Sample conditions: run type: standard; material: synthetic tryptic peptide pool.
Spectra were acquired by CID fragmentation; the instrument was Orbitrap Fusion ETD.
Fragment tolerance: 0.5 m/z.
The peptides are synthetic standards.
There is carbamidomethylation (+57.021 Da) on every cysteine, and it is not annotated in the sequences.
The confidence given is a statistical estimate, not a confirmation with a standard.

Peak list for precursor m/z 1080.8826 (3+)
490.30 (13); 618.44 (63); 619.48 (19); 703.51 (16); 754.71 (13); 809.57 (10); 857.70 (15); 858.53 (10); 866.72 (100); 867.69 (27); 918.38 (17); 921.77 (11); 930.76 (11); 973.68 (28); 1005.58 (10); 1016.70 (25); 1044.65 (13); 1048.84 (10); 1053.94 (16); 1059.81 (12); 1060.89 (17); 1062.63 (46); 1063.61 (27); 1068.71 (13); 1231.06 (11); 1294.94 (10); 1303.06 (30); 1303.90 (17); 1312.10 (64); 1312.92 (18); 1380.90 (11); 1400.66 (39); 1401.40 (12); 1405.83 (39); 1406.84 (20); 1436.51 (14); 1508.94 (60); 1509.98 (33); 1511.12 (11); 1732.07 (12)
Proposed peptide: LQQAPNQPKIYVQPQ[Deamidated]TPQSQM[Oxidation]SLPASSEK
Estimated confidence: tentative
Alternative assignments: LQQAPNQPKIYVQ[Deamidated]PQTPQSQM[Oxidation]SLPASSEK [speculative]; LQQAPNQPKIYVQPQTPQSQM[Oxidation]SLPASSEK via the M+1 peak [speculative]
Precursor neutral mass: 3239.626 Da
Explained peaks for the first candidate: 618.44 y6, 1405.83 y13, 703.51 y13(2+), 866.72 y16(2+), 1231.06 y22(2+), 1400.66 y25(2+), 1436.51 y26(2+), 1005.58 b9, 1380.90 b12, 1508.94 b13, 1312.10 b23(2+), 809.57 y15-18(2+), 619.48 y6 13C, 1406.84 y13 13C, 1509.98 b13 13C